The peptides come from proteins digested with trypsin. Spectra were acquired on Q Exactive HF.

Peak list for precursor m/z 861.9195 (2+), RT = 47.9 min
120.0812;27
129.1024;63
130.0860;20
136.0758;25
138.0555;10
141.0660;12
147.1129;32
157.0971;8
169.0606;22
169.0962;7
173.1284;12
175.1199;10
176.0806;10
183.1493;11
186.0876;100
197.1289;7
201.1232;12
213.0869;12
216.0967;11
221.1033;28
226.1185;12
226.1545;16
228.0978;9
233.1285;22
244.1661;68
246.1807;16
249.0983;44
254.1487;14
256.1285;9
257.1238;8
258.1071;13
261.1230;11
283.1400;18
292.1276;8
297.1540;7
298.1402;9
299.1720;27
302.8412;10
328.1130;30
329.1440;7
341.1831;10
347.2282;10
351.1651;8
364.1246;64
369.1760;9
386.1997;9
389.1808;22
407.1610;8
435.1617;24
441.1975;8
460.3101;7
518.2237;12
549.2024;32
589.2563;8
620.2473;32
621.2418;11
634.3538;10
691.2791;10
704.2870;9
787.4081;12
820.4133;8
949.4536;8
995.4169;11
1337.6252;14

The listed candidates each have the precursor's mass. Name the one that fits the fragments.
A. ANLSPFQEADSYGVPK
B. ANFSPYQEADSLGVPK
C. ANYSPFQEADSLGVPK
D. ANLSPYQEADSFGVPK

ANLSPYQEADSFGVPK (D).

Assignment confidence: 0.99
Fragment annotation: {"147.1129": "y1", "244.1661": "y2", "634.3538": "y6", "820.4133": "y8", "949.4536": "y9", "1337.6252": "y12", "186.0876": "b2", "299.1720": "b3", "386.1997": "b4", "129.1024": "y1-H2O", "130.0860": "y1-NH3", "226.1545": "y2-H2O", "169.0606": "b2-NH3", "369.1760": "b4-NH3", "254.1487": "internal GVP", "292.1276": "internal SFG", "329.1440": "internal QEA", "389.1808": "internal PYQ", "518.2237": "internal PYQE", "589.2563": "internal PYQEA", "704.2870": "internal PYQEAD", "120.0812": "immonium F", "136.0758": "immonium Y"}